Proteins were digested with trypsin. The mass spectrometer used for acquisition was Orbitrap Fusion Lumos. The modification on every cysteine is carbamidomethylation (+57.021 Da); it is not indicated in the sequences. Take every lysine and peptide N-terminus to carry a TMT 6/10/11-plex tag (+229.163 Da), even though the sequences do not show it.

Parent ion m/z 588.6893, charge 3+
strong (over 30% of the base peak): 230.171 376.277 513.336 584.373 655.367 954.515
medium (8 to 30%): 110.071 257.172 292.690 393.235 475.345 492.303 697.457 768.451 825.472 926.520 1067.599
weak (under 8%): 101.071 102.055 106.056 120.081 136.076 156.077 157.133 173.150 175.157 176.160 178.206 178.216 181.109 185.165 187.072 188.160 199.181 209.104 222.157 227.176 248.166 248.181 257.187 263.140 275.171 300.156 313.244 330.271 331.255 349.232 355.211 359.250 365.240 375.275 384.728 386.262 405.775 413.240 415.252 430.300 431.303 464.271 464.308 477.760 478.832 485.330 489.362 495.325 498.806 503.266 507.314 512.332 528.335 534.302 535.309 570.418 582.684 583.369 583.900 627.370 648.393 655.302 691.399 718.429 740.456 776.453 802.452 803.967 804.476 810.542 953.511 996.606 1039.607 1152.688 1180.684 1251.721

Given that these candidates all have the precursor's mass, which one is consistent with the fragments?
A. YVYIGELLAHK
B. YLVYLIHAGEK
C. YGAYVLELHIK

Answer: A

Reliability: 0.99
Fragment annotation: 376.277 y1 +K; 513.336 y2 +H; 257.172 y2++; 584.373 y3 +A; 292.690 y3++; 697.457 y4 +L; 349.232 y4++; 810.542 y5 +L; 405.775 y5++; 996.606 y7 +GE; 498.806 y7++; 393.235 b1 +Y; 492.303 b2 +V; 655.367 b3 +Y; 768.451 b4 +I; 825.472 b5 +G; 954.515 b6 +E; 1067.599 b7 +L; 1180.684 b8 +L; 1251.721 b9 +A; 359.250 y1-NH3; 495.325 y2-H2O; 365.240 a1; 464.308 a2; 627.370 a3; 740.456 a4; 926.520 a6; 1039.607 a7; 1152.688 a8; 582.684 p-H2O+++; 181.109 internal-AH-CO; 187.072 internal-GE; 199.181 internal-LL-CO; 209.104 internal-AH; 227.176 internal-LL; 263.140 internal-VY; 300.156 internal-IGE; 413.240 internal-IGEL; 102.055 imm E; 110.071 imm H; 136.076 imm Y; 230.171 tag ion